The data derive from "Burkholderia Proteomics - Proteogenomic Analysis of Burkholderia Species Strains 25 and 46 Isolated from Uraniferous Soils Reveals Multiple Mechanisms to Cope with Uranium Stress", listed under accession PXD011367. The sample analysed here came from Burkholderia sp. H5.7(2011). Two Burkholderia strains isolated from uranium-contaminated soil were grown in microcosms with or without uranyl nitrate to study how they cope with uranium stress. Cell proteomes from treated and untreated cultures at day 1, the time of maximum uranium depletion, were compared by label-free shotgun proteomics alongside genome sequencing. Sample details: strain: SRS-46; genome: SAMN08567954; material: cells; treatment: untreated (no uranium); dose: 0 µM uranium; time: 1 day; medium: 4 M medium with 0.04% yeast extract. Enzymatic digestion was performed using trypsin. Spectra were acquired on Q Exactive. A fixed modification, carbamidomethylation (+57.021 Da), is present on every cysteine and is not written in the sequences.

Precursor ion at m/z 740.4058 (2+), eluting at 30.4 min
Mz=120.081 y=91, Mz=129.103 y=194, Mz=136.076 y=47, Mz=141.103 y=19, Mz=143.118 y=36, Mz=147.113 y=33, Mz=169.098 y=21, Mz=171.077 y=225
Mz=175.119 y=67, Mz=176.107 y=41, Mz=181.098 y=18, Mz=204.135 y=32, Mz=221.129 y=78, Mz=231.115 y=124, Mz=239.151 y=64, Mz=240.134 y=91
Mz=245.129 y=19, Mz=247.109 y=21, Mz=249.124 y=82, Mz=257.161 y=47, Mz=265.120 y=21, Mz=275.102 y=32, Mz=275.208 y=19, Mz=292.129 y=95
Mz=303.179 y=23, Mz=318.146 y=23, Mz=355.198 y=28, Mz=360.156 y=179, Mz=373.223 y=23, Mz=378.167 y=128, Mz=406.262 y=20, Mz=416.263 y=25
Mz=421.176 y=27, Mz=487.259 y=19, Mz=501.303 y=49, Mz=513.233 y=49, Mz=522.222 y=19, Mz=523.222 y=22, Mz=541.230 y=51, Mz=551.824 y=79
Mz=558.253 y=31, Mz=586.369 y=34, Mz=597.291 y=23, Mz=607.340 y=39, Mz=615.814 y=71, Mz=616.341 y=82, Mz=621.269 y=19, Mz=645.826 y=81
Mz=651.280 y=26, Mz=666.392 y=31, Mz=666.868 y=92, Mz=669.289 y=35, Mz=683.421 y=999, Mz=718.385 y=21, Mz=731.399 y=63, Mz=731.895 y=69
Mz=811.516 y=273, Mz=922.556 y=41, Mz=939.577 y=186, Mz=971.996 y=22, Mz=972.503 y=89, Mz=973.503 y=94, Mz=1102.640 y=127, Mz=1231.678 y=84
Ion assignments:
175.119 → y1
303.179 → y2
416.263 → y3
586.369 → y5
683.421 → y6
811.516 → y7
406.262 → y7^2+
939.577 → y8
1102.640 → y9
551.824 → y9^2+
1231.678 → y10
616.341 → y10^2+
666.868 → y11^2+
249.124 → b2
378.167 → b3
541.230 → b4
669.289 → b5
666.392 → y6-17
922.556 → y8-17
607.340 → y10-18^2+
231.115 → b2-18
360.156 → b3-18
523.222 → b4-18
651.280 → b5-18
221.129 → a2
513.233 → a4
731.399 → precursor-18^2+
731.895 → precursor-17^2+
257.161 → internal QK
292.129 → internal YQ
421.176 → internal EYQ
522.222 → internal TEYQ
120.081 → imm. F
136.076 → imm. Y
Best hit: FTEYQKPGLLQR [99%]
Modified residues: none
Precursor error: +6.0 ppm
Bonds covered: 10 of 11